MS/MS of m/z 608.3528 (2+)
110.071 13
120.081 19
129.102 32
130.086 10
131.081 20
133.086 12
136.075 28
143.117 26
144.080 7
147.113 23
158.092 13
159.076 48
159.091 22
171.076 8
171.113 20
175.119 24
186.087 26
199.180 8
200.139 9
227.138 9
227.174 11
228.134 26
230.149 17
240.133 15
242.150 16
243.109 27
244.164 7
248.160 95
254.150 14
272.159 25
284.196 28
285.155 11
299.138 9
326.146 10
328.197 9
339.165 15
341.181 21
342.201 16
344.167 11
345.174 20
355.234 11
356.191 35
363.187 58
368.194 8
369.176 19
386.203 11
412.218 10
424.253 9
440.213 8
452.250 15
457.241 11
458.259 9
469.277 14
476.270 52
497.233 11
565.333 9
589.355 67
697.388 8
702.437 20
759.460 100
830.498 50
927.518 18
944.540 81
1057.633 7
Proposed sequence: TGINAGILLDTK, secure
Chemical formula: C53H94N14O18
Calculated monoisotopic mass: 1214.6871 Da
Precursor error: +3.3 ppm
Share of listed intensity explained: 79%
Residues whose order the peaks leave open: T1-G2
Marked peaks:
129.102: y1-H2O
130.086: y1-NH3
131.081: a2
143.117: int. GI-CO
147.113: y1
158.092: int. NA-CO
159.076: b2
171.113: int. GI
186.087: int. NA
199.180: int. IL-CO
200.139: int. IN-CO
227.174: int. IL
228.134: int. IN
230.149: y2-H2O
242.150: int. AGI
243.109: int. NAG
244.164: a3
248.160: y2
254.150: b3-H2O
272.159: b3
284.196: int. GIL
285.155: int. GIN
342.201: int. LLD
345.174: y3-H2O
355.234: int. AGIL
356.191: int. GINA
363.187: y3
368.194: b4-H2O
369.176: b4-NH3
386.203: b4
440.213: b5-NH3
457.241: b5
458.259: y4-H2O
476.270: y4
497.233: b6-NH3
589.355: y5
702.437: y6
759.460: y7
830.498: y8
927.518: y9-NH3
944.540: y9
1057.633: y10

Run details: Cleaved with trypsin. The instrument in this experiment was Q Exactive; ions were fragmented by HCD.